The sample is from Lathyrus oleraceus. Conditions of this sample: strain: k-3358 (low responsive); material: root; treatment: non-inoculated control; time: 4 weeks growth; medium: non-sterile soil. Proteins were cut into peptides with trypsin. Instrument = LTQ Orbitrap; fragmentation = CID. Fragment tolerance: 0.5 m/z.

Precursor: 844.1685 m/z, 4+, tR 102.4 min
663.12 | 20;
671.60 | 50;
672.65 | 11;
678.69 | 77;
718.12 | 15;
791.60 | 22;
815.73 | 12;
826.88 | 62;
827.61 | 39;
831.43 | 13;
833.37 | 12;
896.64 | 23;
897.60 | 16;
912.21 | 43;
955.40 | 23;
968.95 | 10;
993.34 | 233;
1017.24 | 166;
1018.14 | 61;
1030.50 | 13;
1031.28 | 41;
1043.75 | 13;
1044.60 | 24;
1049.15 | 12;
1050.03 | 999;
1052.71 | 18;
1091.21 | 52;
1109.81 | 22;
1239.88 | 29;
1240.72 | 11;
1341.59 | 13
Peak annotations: b9 (993.34) | y18(2+) (1017.24) | y22(3+) (826.88) | y22(2+) (1239.88) | y20(2+) (1109.81)
Assignment: NIGINERVPYNAPLIQFSSWMGGDRDGNPR
Certainty: 0.90
Mods: none
Mass error: +0.8 ppm
Explained intensity: 24%
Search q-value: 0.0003
Precursor neutral mass: 3372.645 Da
Stretches of unproven order: N1-V8, N11-A12, P13-R30